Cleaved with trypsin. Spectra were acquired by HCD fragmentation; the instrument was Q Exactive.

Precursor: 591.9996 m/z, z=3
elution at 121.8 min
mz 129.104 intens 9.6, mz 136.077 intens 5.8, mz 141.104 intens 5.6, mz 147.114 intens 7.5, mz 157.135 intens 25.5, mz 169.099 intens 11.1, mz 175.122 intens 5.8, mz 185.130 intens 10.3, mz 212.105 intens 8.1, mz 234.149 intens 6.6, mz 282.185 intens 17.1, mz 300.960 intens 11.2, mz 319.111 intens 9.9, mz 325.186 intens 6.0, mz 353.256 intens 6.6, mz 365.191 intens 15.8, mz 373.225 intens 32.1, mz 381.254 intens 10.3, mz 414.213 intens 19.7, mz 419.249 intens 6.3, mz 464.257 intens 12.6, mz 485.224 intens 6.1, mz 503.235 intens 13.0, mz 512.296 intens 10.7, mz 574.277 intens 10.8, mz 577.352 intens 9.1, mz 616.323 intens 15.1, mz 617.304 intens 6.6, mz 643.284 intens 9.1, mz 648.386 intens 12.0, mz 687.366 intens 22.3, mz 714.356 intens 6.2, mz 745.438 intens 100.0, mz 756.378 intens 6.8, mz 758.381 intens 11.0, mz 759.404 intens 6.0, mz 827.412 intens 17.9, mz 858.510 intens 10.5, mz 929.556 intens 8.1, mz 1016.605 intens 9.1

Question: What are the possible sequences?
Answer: {"AIC[Carbamidomethyl]SALAASALPALVMSK": "99%"}

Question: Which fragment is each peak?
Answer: {"745.438": "y7", "373.225": "y7++", "157.135": "a2", "687.366": "b7", "827.412": "b9-H2O", "282.185": "ALP internal", "365.191": "y3", "616.323": "b6", "503.235": "b5", "464.257": "y4", "648.386": "y6", "169.099": "PA internal", "758.381": "b8", "512.296": "PALVM internal", "858.510": "y8", "185.130": "b2", "381.254": "PALV internal", "319.111": "C[Carbamidomethyl]SA internal", "129.104": "y1-H2O", "1016.605": "y10", "577.352": "y5", "929.556": "y9", "147.114": "y1", "234.149": "y2", "485.224": "b5-H2O", "141.104": "PA-CO internal"}

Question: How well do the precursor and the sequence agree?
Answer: The calculated m/z is 591.9916, so the error is +13.6 ppm.

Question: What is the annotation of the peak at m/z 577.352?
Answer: m/z 577.352 = y5; the last 5 residues (LVMSK), charge 1+.

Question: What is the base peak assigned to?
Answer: Ion y7 is the peak at m/z 745.438: the last 7 residues (PALVMSK), charge 1+.

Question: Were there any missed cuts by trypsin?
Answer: Missed sites: 0.